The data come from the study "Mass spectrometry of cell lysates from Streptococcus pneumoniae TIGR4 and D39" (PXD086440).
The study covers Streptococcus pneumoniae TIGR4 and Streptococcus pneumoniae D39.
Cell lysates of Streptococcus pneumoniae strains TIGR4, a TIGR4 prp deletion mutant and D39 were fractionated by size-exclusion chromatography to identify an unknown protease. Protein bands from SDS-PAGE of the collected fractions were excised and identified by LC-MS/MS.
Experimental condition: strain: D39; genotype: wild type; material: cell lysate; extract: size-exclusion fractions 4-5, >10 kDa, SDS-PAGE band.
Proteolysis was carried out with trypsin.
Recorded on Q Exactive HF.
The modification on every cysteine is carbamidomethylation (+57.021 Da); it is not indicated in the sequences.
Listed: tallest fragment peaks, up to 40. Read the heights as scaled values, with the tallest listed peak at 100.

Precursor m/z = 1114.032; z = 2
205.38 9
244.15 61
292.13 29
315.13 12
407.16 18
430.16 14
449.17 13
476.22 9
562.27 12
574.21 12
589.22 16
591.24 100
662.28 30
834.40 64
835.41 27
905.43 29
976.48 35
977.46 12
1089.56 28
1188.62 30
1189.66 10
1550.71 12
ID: EAYQDADFVVIAAPTNYDPK
Match probability: 0.90
Modifications: none
Chemical formula: C101H147N23O34
Monoisotopic mass: 2226.0481 Da
Matched intensity: 54%
Backbone bonds with an ion: 5 of 19
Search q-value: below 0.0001
From protein: UDP-glucose 6-dehydrogenase (cps2K, Q9ZIH8)
Protein positions: 69-88
Species: Streptococcus pneumoniae
Order not shown by the fragments: E1-V9, P14-K20
What each peak is:
y7	834.40
y8	905.43
y9	976.48
y10	1089.56
y11	1188.62
b5-H2O	589.22
internal-QDAD	430.16
internal-PTNYD	591.24